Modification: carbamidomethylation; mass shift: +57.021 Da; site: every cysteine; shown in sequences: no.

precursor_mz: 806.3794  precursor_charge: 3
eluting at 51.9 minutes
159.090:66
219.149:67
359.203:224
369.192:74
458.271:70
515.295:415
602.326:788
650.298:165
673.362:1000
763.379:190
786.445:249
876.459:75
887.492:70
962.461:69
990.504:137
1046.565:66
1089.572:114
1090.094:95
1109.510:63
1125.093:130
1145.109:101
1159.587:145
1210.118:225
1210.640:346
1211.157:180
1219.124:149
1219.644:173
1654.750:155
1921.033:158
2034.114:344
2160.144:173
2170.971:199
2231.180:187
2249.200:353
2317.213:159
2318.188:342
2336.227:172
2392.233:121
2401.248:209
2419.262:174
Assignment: VFESDRVEFCSANLINAASCK, 90%
Modified residues: only the fixed ones
Formula: C102H161N29O35S2
Calculated mass: 2416.1151 Da
Precursor mass error: +0.5 ppm
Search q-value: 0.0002
Residues the ladder does not order: V1-F2, E3-E8, C10-A12, N16-K21
Ions assigned:
159.090:66 = unknown
219.149:67 = a2
359.203:224 = unknown
369.192:74 = unknown
458.271:70 = unknown
515.295:415 = unknown
602.326:788 = unknown
650.298:165 = y6
673.362:1000 = unknown
763.379:190 = y7
786.445:249 = unknown
876.459:75 = y8
887.492:70 = unknown
962.461:69 = b8
990.504:137 = y9
1046.565:66 = unknown
1089.572:114 = unknown
1090.094:95 = unknown
1109.510:63 = b9
1125.093:130 = unknown
1145.109:101 = unknown
1159.587:145 = unknown
1210.118:225 = unknown
1210.640:346 = unknown
1211.157:180 = unknown
1219.124:149 = unknown
1219.644:173 = unknown
1654.750:155 = b14
1921.033:158 = unknown
2034.114:344 = unknown
2160.144:173 = unknown
2170.971:199 = y19
2231.180:187 = unknown
2249.200:353 = unknown
2317.213:159 = unknown
2318.188:342 = unknown
2336.227:172 = unknown
2392.233:121 = unknown
2401.248:209 = unknown
2419.262:174 = unknown

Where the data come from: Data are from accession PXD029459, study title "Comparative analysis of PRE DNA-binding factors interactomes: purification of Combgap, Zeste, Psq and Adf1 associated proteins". The analysed material came from Drosophila melanogaster. The sample: strain: S2 cells; material: nuclear extract; extract: immunoprecipitation eluate. Digestion: trypsin. What were the spectra measured on? Orbitrap Fusion Lumos.